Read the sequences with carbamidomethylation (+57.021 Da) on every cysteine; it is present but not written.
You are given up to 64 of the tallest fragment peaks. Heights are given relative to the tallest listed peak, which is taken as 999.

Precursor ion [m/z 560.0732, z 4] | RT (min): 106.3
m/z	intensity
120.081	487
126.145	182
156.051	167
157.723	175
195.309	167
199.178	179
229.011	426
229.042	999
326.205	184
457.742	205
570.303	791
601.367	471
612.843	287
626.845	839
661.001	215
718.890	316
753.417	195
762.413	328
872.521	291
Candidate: RDERPLFPQILASIELLAR (fairly confident, 90%)
Modified residues: none | Elemental formula: C101H169N29O28 | Monoisotopic mass: 2236.2692 Da | Error: -2.5 ppm | Backbone bonds with an ion: 6 of 18 | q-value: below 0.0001 | Protein: Serine/threonine-protein kinase B-raf (BRAF, P15056) | Protein positions: 701-719 | Precursor neutral mass: 2236.264 Da | Order not shown by the fragments: R1-F7, P8-Q9, A12-S13, E15-R19
Fragment ions:
120.081,immonium F
457.742,b7 2+
570.303,b9 2+
601.367,y5
626.845,b10 2+
753.417,b13-H2O 2+
762.413,b13 2+
872.521,y8

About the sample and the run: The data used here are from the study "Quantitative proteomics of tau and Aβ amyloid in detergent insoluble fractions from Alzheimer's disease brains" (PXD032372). Source organism: Homo sapiens. Sample details: material: frontal cortex; clinical group: Alzheimer's disease. Proteins were subjected to digestion with trypsin. Acquisition details: instrument Orbitrap Eclipse, fragmentation HCD.